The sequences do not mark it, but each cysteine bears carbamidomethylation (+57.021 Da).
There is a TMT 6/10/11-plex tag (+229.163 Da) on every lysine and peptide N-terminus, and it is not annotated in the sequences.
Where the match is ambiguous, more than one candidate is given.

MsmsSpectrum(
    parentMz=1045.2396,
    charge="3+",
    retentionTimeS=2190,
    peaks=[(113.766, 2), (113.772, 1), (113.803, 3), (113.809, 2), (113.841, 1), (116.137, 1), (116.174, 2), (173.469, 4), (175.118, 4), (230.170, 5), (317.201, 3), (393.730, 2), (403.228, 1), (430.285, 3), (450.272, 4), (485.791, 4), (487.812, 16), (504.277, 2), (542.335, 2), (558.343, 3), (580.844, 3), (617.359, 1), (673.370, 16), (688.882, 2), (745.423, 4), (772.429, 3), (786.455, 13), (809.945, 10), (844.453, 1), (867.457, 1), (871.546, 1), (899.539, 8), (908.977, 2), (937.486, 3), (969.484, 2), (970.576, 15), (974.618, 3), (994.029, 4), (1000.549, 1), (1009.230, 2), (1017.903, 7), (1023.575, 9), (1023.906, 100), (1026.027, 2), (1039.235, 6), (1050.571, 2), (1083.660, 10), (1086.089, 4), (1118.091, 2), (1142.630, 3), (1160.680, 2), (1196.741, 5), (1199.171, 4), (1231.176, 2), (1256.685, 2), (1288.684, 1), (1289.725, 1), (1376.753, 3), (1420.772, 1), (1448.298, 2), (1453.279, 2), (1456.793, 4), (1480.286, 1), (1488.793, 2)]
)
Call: SLQDIIAILGM(+15.99)DELSEADKLTVER
Posterior probability: 99%
Close rivals: none
Mods: oxidation on M11
Formula: C130[13C]8H235N31[15N]2O46S
Calculated mass: 3132.6994 Da
Precursor mass error: -0.8 ppm
Matched intensity: 79%
Cleavages seen: 20 of 23
Protein: ATP synthase subunit beta (CTHT_0006240, G0RYC9)
Position in protein: 425-448
Species: Chaetomium thermophilum
Order not fixed by the main ion series: G10-M11, A17-D18, V22-E23
Peak identities: 175.118 y1 | 230.170 intact tag | 317.201 b1 | 403.228 y3 | 430.285 b2 | 487.812 y6(2+) | 504.277 y4 | 558.343 b3 | 580.844 y8(2+) | 617.359 y5 | 673.370 b4 | 688.882 y10(2+) | 745.423 y11(2+) | 786.455 b5 | 809.945 y12(2+) | 867.457 y13(2+) | 871.546 a6 | 899.539 b6 | 937.486 y15-64(2+) | 969.484 y15(2+) | 970.576 b7 | 974.618 y6 | 994.029 y16-64(2+) | 1023.906 p-64(3+) | 1026.027 y16(2+) | 1039.235 p-18(3+) | 1083.660 b8 | 1086.089 y18-64(2+) | 1118.091 y18(2+) | 1160.680 y8 | 1196.741 b9 | 1199.171 y20-64(2+) | 1231.176 y20(2+) | 1256.685 y21-64(2+) | 1288.684 y21(2+) | 1289.725 y9 | 1376.753 y10 | 1480.286 b23(2+)

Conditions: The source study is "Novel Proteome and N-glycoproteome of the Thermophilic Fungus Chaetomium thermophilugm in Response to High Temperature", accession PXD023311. Taxon: Thermochaetoides thermophila. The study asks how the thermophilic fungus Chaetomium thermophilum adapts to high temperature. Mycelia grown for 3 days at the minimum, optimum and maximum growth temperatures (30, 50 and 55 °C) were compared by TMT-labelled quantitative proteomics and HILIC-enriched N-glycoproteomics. Sample details: strain: CGMCC 3.17990; material: mycelium; medium: CCM medium; time: 3 days growth; temperature: 30, 50 and 55 °C mixed in one TMT set; fraction: 1. Proteolytic enzyme: trypsin. MS/MS on Q Exactive Plus, fragmentation by HCD.